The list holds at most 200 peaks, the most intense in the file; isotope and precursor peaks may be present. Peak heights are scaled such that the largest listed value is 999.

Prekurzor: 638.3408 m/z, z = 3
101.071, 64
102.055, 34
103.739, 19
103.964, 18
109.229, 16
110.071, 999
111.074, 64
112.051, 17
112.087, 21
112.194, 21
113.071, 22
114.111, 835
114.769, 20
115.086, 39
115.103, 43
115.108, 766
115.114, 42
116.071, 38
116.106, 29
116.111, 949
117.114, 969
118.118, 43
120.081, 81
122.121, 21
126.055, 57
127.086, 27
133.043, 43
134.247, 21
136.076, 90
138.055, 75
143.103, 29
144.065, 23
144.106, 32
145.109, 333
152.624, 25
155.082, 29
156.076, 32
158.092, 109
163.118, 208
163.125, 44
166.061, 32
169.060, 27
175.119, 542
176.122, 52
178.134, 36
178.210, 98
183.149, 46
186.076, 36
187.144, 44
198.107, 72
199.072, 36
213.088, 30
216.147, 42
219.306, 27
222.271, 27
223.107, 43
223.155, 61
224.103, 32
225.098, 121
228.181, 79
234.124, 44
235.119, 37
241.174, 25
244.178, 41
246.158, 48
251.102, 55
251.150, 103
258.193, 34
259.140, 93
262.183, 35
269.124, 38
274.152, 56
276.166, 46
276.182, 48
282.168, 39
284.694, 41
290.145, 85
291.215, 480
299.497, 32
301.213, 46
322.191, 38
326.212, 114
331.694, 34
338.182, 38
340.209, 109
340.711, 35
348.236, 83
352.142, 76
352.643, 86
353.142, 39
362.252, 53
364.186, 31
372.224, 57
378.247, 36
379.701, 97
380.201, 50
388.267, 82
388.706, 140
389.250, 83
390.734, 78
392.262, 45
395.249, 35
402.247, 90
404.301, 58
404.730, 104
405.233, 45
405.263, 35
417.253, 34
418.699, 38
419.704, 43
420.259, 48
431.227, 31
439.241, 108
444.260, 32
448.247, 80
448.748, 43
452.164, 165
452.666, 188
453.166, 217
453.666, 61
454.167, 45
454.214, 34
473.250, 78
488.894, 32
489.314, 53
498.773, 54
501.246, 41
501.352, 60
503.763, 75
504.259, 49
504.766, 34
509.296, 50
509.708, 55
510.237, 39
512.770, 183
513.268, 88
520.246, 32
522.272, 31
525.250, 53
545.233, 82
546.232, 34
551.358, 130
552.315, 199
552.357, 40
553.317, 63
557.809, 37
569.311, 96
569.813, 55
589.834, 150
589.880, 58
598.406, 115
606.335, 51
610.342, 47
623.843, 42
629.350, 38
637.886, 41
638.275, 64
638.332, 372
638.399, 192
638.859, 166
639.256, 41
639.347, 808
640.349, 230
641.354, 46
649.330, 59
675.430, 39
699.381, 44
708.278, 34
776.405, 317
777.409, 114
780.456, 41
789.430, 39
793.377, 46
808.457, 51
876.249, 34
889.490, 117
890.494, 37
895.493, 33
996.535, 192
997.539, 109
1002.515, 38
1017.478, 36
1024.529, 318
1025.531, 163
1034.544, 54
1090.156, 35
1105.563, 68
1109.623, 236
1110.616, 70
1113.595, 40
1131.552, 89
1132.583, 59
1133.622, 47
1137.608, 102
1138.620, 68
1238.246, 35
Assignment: (+144.10)-RIHQESELHSYLTR
Match probability: 0.99
Modifications: an iTRAQ 4-plex tag on the N-terminus
Molecular formula: C80[13C]3H133N26[15N]O25
Calculated mass: 1912.0037 Da
Matched intensity: 55%
Backbone bonds with an ion: 11 of 13
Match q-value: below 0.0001
Protein: E3 ubiquitin-protein ligase CHIP (Stub1, Q9WUD1)
Neutral mass: 1912.001 Da
Residues the ladder does not order: I2-H3, H9-S10
Peak assignments:
- 101.07: imm(Q)
- 102.06: imm(E)
- 110.07: imm(H)
- 111.07: imm(H) M+1
- 112.09: imm(R-NH3)
- 114.11: reporter
- 115.10: reporter
- 115.11: reporter
- 115.11: reporter
- 116.11: reporter
- 116.11: reporter
- 117.11: reporter
- 118.12: reporter M+1
- 136.08: imm(Y)
- 145.11: intact tag
- 158.09: y1-NH3
- 175.12: y1
- 176.12: y1 M+1
- 223.11: internal-SY-CO
- 223.16: internal-IH-CO
- 225.10: internal-HS
- 251.10: internal-SY
- 251.15: internal-IH
- 259.14: y2-NH3
- 276.17: y2
- 276.18: b3(2+)
- 301.21: b1
- 331.69: b4-NH3(2+)
- 338.18: internal-LHS
- 340.21: b4(2+)
- 340.71: b4(2+) M+1
- 364.19: internal-SYL
- 372.22: y3-NH3
- 379.70: y6-H2O(2+)
- 380.20: y6-H2O(2+) M+1
- 388.71: y6(2+)
- 389.25: y3
- 404.73: b5(2+)
- 405.23: b5(2+) M+1
- 439.24: b6-H2O(2+)
- 448.25: b6(2+)
- 448.75: b6(2+) M+1
- 501.25: internal-LHSY
- 503.76: b7-H2O(2+)
- 512.77: b7(2+)
- 513.27: b7(2+) M+1
- 551.36: b3
- 552.32: y4
- 552.36: b3 M+1
- 553.32: y4 M+1
- 569.31: b8(2+)
- 569.81: b8(2+) M+1
- 776.41: y6
- 777.41: y6 M+1
- 780.46: a5
- 808.46: b5
- 889.49: y7
- 890.49: y7 M+1
- 895.49: b6
- 996.54: a7
- 997.54: a7 M+1
- 1024.53: b7
- 1025.53: b7 M+1
- 1105.56: y9
- 1109.62: a8
- 1137.61: b8
- 1138.62: b8 M+1

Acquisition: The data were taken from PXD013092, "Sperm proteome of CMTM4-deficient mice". Sample from Mus musculus. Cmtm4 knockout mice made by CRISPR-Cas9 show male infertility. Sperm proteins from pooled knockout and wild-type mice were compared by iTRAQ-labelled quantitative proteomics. The protease used was trypsin. Run on Q Exactive.